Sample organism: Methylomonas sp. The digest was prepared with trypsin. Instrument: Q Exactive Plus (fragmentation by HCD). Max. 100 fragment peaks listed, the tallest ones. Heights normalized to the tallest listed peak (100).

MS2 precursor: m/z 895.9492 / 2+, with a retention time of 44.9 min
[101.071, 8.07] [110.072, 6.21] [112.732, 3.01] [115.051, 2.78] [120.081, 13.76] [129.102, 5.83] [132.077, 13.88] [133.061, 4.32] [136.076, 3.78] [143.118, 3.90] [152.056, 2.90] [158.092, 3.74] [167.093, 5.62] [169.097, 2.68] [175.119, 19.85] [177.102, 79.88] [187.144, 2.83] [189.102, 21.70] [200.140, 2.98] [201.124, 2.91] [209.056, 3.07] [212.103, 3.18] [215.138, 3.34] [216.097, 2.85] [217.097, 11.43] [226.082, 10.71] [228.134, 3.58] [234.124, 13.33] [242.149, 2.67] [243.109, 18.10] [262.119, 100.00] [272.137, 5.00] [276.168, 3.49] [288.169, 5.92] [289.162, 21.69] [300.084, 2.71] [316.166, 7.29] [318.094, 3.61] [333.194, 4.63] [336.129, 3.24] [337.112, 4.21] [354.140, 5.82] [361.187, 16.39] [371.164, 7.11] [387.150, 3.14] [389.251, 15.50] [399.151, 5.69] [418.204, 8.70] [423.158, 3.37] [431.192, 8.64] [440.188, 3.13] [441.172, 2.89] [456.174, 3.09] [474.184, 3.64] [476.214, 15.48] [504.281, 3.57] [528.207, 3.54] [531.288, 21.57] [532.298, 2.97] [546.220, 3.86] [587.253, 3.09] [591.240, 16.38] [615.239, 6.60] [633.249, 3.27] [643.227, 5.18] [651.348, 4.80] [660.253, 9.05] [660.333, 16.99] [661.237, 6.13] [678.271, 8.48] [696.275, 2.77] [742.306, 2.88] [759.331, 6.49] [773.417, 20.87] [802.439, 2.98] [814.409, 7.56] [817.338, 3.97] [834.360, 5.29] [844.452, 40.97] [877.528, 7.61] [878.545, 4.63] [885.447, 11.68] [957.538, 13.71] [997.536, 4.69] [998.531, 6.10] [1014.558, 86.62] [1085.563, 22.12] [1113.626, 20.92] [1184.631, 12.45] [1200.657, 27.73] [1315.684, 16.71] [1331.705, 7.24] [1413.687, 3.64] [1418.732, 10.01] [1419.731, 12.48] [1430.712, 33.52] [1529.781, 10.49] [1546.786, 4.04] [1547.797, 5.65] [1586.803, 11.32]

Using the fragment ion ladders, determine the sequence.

The precursor, m/z 895.9492 with charge state 2+, has neutral mass 1789.884 Da.

y ions, from the C-terminus, starting at water plus a proton (19.018):
y1 175.119: +156.101 = R
y2 289.162: +114.043 = N
y3 418.204: +129.042 = E
y4 531.288: +113.084 = L/I
y5 660.333: +129.045 = E
y6 773.417: +113.084 = L/I
y7 844.452: +71.035 = A
y8 957.538: +113.086 = L/I
y9 1014.558: +57.020 = G
y10 1113.626: +99.068 = V
y11 1200.657: +87.031 = S
y12 1315.684: +115.027 = D
y13 1430.712: +115.028 = D
y14 1529.781: +99.069 = V
y15 1586.803: +57.022 = G
The gap from the last y ion to the whole peptide (MH+) is 204.09, which corresponds to F with the terminal +57.02

b series read N-terminus first; origin at a proton (1.007):
b2 262.119: +261.112 = perhaps F + N (order unknown)
b3 361.187: +99.068 = V
b4 476.214: +115.027 = D
b5 591.240: +115.026 = D
b6 678.271: +87.031 = S
b ion 834.360: +156.089 = perhaps R, or G + V (order unknown)

The matched peptide is [+57.0215]-FGVDDSVGLAIELENR, calculated mass 1789.885 Da. Telling L from I takes more than these masses.

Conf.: 90%
Matched peaks: 120.081 [imm. F] | 158.092 [y1-NH3] | 175.119 [y1] | 177.102 [a1] | 234.124 [a2] | 242.149 [int GLA] | 262.119 [b2] | 272.137 [y2-NH3] | 289.162 [y2] | 300.084 [int DDS-H2O] | 318.094 [int DDS] | 333.194 [a3] | 361.187 [b3] | 387.150 [int GVDD] | 418.204 [y3] | 476.214 [b4] | 531.288 [y4] | 591.240 [b5] | 660.333 [y5] | 678.271 [b6] | 759.331 [b7-H2O] | 773.417 [y6] | 834.360 [b8] | 844.452 [y7] | 957.538 [y8] | 997.536 [y9-NH3] | 1014.558 [y9] | 1113.626 [y10] | 1200.657 [y11] | 1315.684 [y12] | 1413.687 [y13-NH3] | 1430.712 [y13] | 1529.781 [y14] | 1586.803 [y15]